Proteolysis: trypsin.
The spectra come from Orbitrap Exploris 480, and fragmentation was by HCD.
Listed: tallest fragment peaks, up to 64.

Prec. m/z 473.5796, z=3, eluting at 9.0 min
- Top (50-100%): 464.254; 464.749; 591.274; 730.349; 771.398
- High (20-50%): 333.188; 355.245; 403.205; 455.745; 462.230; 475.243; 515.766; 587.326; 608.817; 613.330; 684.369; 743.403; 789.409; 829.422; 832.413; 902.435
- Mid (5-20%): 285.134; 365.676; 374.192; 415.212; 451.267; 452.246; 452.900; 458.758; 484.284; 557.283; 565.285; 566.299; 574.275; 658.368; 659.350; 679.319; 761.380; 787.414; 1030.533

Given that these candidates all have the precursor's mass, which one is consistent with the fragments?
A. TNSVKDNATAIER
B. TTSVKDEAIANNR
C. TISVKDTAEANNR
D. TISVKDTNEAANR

B: TTSVKDEAIANNR.

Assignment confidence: high, 99%
Peak labels:
403.21: y3
587.33: y5
658.37: y6
787.41: y7
902.44: y8
1030.53: y9
515.77: y9(2+)
608.82: y11(2+)
659.35: y12(2+)
761.38: b7
832.41: b8
464.25: b9-H2O(2+)
557.28: b11-NH3(2+)